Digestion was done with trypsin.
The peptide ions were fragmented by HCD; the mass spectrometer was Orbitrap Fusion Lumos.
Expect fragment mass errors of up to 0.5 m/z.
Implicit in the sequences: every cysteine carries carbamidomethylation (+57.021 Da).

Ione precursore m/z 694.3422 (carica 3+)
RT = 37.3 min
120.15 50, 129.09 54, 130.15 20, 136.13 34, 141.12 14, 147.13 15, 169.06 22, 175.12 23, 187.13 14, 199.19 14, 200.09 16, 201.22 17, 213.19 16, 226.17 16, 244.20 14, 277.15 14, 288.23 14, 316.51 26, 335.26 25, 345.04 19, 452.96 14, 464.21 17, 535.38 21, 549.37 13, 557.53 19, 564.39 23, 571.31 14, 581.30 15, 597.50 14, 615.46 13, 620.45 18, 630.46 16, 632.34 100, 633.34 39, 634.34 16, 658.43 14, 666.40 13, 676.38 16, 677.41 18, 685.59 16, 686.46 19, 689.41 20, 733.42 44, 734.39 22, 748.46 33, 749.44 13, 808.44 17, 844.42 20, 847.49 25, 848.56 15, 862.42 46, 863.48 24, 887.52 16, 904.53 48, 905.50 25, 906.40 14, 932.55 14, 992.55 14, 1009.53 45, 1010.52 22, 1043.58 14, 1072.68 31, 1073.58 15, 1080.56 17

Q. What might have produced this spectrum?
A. KGVYTAQVGPAFETPAECR, 0.99

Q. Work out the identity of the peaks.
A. 632.34 y5, 120.15 immonium F, 904.53 b9, 862.42 y7, 1009.53 y8, 733.42 y6, 633.34 y5 13C, 136.13 immonium Y, 748.46 b7, 1072.68 b11, 905.50 b9 13C, 847.49 b8, 335.26 y2, 863.48 y7 13C, 175.12 y1, 1010.52 y8 13C, 734.39 y6 13C, 535.38 y4, 844.42 y7-H2O, 620.45 b6, 1080.56 y9, 464.21 y3, 1073.58 b11 13C, 848.56 b8 13C, 452.96 b9 2+, 749.44 b7 13C, 549.37 b5